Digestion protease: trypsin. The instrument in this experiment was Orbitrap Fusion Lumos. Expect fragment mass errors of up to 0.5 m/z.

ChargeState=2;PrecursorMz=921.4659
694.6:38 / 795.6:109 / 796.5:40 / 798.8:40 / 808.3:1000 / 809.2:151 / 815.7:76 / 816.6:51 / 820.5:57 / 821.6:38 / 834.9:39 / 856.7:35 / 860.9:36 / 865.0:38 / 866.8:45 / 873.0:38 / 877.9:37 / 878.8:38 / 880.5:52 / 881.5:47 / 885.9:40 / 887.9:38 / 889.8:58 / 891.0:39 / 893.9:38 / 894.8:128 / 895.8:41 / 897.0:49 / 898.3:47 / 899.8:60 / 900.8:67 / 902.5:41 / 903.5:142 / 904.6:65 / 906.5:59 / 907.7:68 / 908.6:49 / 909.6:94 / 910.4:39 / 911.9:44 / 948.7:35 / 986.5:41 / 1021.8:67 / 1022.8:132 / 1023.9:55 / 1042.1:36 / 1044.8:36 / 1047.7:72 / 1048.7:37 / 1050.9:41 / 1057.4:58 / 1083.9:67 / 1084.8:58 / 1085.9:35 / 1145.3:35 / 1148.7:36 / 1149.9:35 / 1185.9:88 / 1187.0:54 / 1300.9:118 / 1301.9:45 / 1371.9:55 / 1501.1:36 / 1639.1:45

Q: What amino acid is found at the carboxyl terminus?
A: K (lysine).

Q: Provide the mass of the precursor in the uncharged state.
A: First m/z − 1.00728, then × 2: 1840.917 Da.

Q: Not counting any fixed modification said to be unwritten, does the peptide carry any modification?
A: The answer is no.

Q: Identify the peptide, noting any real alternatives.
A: LVEEADYQVTTELFGK (confidence 0.99)

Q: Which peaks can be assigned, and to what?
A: 1022.8 -> y9, 894.8 -> y8, 1300.9 -> y11, 795.6 -> y7, 1185.9 -> y10, 815.7 -> y14++, 1047.7 -> b9, 1371.9 -> y12, 1023.9 -> y9 13C, 1187.0 -> y10 13C, 1639.1 -> b14, 1301.9 -> y11 13C, 895.8 -> y8 13C, 796.5 -> y7 13C, 694.6 -> y6, 1048.7 -> b9 13C, 1148.7 -> b10, 948.7 -> b8

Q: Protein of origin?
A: Uncharacterized protein (SELMODRAFT_118934, D8SKC7), residues 99 to 114; the same sequence is also encoded elsewhere (other genes: 1).